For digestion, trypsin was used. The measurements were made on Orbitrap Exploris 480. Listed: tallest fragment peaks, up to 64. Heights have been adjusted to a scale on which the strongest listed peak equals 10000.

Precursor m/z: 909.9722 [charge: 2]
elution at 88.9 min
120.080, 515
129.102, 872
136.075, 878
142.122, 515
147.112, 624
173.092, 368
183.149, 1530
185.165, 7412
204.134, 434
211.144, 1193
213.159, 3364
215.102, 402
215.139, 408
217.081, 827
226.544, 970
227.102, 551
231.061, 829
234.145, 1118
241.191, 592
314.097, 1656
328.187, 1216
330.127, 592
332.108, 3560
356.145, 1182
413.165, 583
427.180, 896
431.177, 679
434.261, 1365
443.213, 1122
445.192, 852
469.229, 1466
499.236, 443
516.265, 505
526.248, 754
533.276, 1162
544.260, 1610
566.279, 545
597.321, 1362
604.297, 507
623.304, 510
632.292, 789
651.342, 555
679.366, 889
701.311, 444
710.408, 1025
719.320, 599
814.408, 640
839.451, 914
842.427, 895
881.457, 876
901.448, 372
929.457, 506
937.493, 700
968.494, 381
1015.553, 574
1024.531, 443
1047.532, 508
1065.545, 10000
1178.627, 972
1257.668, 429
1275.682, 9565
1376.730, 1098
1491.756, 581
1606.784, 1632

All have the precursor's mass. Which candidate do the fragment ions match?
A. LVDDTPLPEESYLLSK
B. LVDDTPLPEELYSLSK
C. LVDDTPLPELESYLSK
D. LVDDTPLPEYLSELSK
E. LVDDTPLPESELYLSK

Answer: B (LVDDTPLPEELYSLSK). Matching b and y ions: 16 for A, 18 for B, 16 for C, 15 for D and 15 for E.

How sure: 0.99
Peak assignments:
| m/z | ion |
|---|---|
| 129.10 | y1-18 |
| 136.08 | imm(Y) |
| 147.11 | y1 |
| 183.15 | internal-PL-28 |
| 185.17 | a2 |
| 211.14 | internal-PL |
| 213.16 | b2 |
| 215.10 | internal-VD |
| 217.08 | internal-DT |
| 227.10 | internal-PE |
| 231.06 | internal-DD |
| 234.15 | y2 |
| 314.10 | internal-DDT-18 |
| 328.19 | b3 |
| 330.13 | internal-VDD |
| 332.11 | internal-DDT |
| 356.15 | internal-PEE |
| 431.18 | internal-VDDT |
| 434.26 | y4 |
| 443.21 | b4 |
| 469.23 | internal-LPEE |
| 516.27 | a5 |
| 526.25 | b5-18 |
| 533.28 | y9^2 |
| 544.26 | b5 |
| 566.28 | internal-PLPEE |
| 597.32 | y5 |
| 623.30 | b6-18 |
| 632.29 | internal-PEELY |
| 679.37 | internal-PLPEEL |
| 710.41 | y6 |
| 719.32 | internal-PEELYS |
| 839.45 | y7 |
| 968.49 | y8 |
| 1047.53 | y9-18 |
| 1065.55 | y9 |
| 1178.63 | y10 |
| 1257.67 | y11-18 |
| 1275.68 | y11 |
| 1376.73 | y12 |
| 1491.76 | y13 |
| 1606.78 | y14 |